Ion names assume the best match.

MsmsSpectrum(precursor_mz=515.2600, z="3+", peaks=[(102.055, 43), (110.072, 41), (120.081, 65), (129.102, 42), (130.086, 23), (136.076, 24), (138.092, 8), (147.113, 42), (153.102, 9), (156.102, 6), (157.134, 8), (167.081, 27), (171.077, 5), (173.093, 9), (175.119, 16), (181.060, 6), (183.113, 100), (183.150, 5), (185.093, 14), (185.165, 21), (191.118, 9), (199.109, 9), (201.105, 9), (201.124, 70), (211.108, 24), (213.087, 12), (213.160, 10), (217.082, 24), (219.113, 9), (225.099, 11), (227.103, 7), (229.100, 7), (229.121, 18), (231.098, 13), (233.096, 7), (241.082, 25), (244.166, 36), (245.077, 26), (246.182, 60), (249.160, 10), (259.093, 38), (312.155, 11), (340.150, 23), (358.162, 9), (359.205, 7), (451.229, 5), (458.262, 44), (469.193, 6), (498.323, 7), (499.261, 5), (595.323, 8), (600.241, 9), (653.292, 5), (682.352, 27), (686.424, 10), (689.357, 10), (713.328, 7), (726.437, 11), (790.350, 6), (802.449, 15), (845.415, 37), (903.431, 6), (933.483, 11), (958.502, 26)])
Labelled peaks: 102.055 is a1 | 110.072 is immonium H | 129.102 is y1-18 | 130.086 is y1-17 | 136.076 is immonium Y | 147.113 is y1 | 185.093 is PD-28 internal | 185.165 is VL-28 internal | 201.124 is a2 | 211.108 is b2-18 | 213.087 is PD internal | 213.160 is VL internal | 225.099 is SH internal | 229.121 is b2 | 231.098 is EE-28 internal | 241.082 is EE-18 internal | 246.182 is y2 | 259.093 is EE internal | 312.155 is PDV internal | 340.150 is b3-18 | 358.162 is b3 | 458.262 is y4 | 469.193 is b4-18 | 595.323 is y5 | 682.352 is y6 | 845.415 is y7 | 958.502 is y8
Leading candidate: EVEEVLYSHPDVK [0.99]
Modifications: none; Elemental formula: C69H106N16O24; Calculated mass: 1542.7566 Da; Mass error: +1.0 ppm; Share of listed intensity explained: 58%; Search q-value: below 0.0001; Observed mass: 1542.758 Da

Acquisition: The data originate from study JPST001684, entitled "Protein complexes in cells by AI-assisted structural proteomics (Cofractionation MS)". organism=Bacillus subtilis subsp. subtilis str. 168. Sample conditions: strain: 168. Digested with trypsin. Which instrument? Q Exactive.